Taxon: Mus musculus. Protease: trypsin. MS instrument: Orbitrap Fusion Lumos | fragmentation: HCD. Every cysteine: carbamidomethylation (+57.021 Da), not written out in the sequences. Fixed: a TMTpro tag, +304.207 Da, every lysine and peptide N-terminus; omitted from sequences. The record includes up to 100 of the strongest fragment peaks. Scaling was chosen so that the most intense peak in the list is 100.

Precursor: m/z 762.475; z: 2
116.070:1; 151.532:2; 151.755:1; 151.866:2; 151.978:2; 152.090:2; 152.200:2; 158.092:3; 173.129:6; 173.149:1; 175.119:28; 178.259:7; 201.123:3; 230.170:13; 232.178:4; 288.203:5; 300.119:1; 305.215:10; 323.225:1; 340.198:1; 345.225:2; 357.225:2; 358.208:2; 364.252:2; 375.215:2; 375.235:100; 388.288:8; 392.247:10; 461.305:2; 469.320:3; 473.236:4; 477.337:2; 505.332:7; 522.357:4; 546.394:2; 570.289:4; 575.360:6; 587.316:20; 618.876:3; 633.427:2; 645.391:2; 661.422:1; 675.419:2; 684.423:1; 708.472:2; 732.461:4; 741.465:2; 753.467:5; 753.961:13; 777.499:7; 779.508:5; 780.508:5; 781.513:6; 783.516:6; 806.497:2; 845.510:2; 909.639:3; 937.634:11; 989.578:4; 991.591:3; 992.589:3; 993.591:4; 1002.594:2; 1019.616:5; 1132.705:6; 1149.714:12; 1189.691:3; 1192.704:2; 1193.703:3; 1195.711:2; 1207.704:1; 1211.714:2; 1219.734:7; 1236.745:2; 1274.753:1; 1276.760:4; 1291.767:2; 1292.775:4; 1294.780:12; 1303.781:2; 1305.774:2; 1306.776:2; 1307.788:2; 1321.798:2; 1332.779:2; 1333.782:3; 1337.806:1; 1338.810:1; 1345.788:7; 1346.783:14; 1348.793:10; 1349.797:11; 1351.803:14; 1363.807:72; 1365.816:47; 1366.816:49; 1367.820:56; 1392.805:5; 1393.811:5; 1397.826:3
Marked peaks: 175.119: y1 +R, 288.203: y2 +I, 375.235: y3 +S, 587.316: y5 +PD, 1019.616: y6 +K, 1132.705: y7 +L, 392.247: b1 +S, 505.332: b2 +L, 937.634: b3 +K, 1149.714: b5 +PD, 575.360: b5^2, 1236.745: b6 +S, 618.876: b6^2, 675.419: b7^2 +I, 158.092: y1-NH3, 357.225: y3-H2O, 358.208: y3-NH3, 473.236: y4-NH3, 570.289: y5-NH3, 1002.594: y6-NH3, 364.252: a1, 477.337: a2, 909.639: a3, 753.467: parent-H2O^2, 753.961: parent-NH3^2, 300.119: PDS internal, 645.391: KPD internal, 305.215: whole tag
Best hit: SLKPDSIR [99%]
Elemental formula: C55[13C]14H120N14[15N]4O19
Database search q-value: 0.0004
Protein: Aflatoxin B1 aldehyde reductase member 2 (Akr7a2, Q8CG76)
Residues: 121-128
Protein's organism: Mus musculus
Stretches of unproven order: P4-D5